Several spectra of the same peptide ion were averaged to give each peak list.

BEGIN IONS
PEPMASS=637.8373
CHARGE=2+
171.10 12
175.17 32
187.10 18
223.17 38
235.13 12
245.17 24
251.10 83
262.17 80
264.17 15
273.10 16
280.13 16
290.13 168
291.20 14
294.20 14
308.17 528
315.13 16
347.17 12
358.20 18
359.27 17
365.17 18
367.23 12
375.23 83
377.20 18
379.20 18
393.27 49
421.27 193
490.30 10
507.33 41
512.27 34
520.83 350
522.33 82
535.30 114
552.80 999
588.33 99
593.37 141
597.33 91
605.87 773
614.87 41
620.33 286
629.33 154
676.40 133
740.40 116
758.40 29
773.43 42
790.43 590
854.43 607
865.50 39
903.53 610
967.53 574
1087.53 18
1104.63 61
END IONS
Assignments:
b2 171.10
y1 175.17
y2-NH3 245.17
y2 262.17
b3-H2O 290.13
b3 308.17
y3 375.23
a4 393.27
b4 421.27
y4 522.33
b5 535.30
y9(2+) 552.80
y5 593.37
y6 740.40
y7 854.43
y8 967.53
y9 1104.63
Ranked matches:
  GLHLNM[Oxidation]AFISR (99%)
Mods: oxidation on M6; Formula: C56H91N17O15S; Calculated monoisotopic mass: 1273.6601 Da; Share of listed intensity explained: 51%; Bond coverage: 9 of 10; Protein match: Epoxide hydrolase 1 (Ephx1, P07687); Location: 245-255; Organism: Rattus norvegicus; Stretches of unproven order: G1-L2

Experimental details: Derived from Rattus norvegicus. Tandem mass spectra were obtained by CID. Fragment tolerance: 0.5 m/z.